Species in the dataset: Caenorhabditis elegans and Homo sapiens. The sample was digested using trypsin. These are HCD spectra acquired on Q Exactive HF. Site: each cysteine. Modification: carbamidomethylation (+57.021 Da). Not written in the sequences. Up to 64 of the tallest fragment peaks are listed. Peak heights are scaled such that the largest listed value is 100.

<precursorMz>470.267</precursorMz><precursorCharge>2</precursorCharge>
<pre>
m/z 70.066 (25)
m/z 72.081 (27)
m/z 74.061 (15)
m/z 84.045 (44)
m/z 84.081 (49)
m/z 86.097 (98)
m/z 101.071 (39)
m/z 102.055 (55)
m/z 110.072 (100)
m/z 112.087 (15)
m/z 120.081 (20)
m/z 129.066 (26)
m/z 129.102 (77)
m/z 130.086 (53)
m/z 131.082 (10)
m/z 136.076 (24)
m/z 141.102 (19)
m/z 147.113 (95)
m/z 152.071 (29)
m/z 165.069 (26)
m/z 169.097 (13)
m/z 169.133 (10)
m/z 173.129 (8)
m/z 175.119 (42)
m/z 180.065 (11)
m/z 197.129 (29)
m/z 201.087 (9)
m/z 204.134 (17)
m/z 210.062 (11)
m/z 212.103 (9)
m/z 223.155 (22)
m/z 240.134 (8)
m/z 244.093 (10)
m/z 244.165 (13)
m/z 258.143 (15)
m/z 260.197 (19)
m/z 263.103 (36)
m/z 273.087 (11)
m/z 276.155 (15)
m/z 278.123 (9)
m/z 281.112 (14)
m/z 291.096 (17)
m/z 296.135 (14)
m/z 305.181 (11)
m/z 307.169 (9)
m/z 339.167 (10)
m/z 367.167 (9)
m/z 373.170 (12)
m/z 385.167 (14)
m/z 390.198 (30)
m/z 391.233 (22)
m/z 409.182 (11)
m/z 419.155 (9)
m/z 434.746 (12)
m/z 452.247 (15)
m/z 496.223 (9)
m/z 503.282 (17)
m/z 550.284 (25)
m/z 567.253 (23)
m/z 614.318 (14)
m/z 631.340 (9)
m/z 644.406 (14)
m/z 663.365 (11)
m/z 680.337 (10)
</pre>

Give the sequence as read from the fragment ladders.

Converting the precursor at m/z 470.267 (2+) to neutral mass gives 938.519 Da.

y series, C-terminal residue first, counted from water plus a proton (19.018):
y1 147.113: +128.095 = K
y2 260.197: +113.084 = L/I
y(n) 644.406: +384.209 = residues left unassigned
Between the last y ion and the whole peptide (MH+): 295.12 = residues left unassigned

The b ions, taken from the N-terminus, build up from a proton (1.007):
b(n) 296.135: +295.128 = residues left unassigned
b(n) 367.167: +71.032 = A
b(n) 496.223: +129.056 = E
b(n) 567.253: +71.030 = A
b(n) 680.337: +113.084 = L/I
Mass difference, last b ion to MH+ minus H2O: 241.18 = possibly K + L/I (order not shown)

That gives [295.128]AEALLK; these steps do not settle the rest. I and L are not distinguished.

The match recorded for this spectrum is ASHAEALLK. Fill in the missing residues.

295.128: ASH, 295.128 by calculation
The whole peptide comes to 938.519 Da, against 938.519 measured.

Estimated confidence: high
Assignments: 147.113 = y(1) +K; 260.197 = y(2) +L; 644.406 = y(6); 391.233 = y(7)++ +H; 434.746 = y(8)++ +S; 296.135 = b(3) +ASH; 367.167 = b(4) +A; 496.223 = b(5) +E; 567.253 = b(6) +A; 680.337 = b(7) +L; 129.102 = y(1)-H2O; 130.086 = y(1)-NH3; 278.123 = b(3)-H2O; 131.082 = a(2); 409.182 = int HAEA; 84.045 = Imm-E-H2O; 84.081 = Imm-K-NH3; 86.097 = Imm-L/I; 102.055 = Imm-E; 110.072 = Imm-H